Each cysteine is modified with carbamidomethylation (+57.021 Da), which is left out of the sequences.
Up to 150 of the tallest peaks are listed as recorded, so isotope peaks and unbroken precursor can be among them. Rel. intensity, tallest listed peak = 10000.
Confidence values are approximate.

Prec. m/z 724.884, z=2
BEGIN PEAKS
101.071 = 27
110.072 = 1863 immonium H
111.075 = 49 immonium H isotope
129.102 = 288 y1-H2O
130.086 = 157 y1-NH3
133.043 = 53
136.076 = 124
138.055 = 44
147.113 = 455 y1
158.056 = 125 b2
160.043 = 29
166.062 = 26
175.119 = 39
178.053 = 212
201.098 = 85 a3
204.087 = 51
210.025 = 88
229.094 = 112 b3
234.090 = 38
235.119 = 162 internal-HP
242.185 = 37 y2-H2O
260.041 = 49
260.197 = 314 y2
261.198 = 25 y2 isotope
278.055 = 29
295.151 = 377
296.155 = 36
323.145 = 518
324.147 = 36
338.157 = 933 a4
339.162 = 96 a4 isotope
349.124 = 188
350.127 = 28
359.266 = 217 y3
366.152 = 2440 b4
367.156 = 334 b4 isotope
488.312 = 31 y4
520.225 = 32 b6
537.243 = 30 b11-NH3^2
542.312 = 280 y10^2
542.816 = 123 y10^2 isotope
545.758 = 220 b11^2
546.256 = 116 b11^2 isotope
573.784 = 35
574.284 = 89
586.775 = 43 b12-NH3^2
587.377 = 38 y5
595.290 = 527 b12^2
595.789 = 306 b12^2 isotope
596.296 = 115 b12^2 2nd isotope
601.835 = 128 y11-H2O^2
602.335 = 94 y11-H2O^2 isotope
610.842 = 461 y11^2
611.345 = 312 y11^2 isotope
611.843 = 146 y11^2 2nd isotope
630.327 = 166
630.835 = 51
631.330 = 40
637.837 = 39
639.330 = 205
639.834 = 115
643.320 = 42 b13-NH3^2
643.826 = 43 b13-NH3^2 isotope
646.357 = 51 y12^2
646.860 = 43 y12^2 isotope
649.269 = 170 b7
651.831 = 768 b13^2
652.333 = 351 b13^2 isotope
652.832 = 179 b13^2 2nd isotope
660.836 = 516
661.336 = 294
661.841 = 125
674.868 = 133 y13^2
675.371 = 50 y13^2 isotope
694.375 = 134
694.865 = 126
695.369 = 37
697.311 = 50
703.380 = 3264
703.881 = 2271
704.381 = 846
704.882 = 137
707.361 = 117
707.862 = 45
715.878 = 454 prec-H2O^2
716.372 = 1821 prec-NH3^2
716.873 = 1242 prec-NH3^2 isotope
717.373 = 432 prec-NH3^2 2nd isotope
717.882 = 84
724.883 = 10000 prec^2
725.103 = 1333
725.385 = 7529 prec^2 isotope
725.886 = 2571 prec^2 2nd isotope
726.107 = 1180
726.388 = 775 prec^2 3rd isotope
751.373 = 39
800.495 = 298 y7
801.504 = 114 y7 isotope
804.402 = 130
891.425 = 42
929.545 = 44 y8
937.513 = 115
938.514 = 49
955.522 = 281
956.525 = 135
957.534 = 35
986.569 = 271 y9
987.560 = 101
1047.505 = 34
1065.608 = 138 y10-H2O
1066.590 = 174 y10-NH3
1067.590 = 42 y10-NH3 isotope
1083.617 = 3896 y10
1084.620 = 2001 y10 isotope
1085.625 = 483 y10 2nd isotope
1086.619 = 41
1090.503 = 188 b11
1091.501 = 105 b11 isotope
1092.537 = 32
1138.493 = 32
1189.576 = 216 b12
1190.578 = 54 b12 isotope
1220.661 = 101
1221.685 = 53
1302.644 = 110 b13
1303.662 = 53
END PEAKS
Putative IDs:
1. [Carbamyl]-GGAHPGEGRVEVLK (80%)

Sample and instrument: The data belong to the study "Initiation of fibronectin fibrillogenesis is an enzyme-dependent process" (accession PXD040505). Sample source (organism): Homo sapiens. Digested with trypsin. Fragmentation = HCD.